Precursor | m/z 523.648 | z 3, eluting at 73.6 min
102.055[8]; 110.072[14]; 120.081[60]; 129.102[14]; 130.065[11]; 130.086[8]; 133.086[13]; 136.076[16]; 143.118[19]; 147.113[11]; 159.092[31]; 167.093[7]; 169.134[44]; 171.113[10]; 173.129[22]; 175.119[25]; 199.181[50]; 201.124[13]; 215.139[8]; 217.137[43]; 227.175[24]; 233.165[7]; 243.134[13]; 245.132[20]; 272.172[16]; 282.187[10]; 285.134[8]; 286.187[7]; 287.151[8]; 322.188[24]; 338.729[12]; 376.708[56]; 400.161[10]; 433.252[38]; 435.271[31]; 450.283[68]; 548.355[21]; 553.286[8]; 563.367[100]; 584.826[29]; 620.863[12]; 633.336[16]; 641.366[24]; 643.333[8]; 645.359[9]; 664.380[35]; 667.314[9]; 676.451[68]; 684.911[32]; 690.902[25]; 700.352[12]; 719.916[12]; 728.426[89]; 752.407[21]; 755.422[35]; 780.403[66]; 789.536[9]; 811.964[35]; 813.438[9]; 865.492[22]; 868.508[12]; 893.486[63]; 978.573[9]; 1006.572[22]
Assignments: 147.113 = y1; 450.283 = y3; 563.367 = y4; 282.187 = y4++; 676.451 = y5; 338.729 = y5++; 789.536 = y6; 684.911 = y10++; 728.426 = y11++; 201.124 = b2; 633.336 = b5; 780.403 = b6; 893.486 = b7; 1006.572 = b8; 129.102 = y1-H2O; 130.086 = y1-NH3; 286.187 = y2-NH3; 433.252 = y3-NH3; 719.916 = y11-NH3++; 173.129 = a2; 752.407 = a6; 865.492 = a7; 978.573 = a8; 199.181 = internal LL-CO; 227.175 = internal LL; 102.055 = Imm-E; 120.081 = Imm-F
Assignment: LSFREFLLIFRK
ID confidence: confident
Elemental formula: C77H121N19O16; Theoretical neutral mass: 1567.9239 Da; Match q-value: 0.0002

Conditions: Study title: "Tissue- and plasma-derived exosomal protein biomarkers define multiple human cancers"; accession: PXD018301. Organisms in this study: Homo sapiens and Mus musculus. The sample: strain: 4T1 (breast cancer cell line); material: exosomes from cell culture supernatant; extract: sequential ultracentrifugation, tryptic digest. Enzymatic digestion was performed using trypsin. The technique used to fragment the peptides was HCD.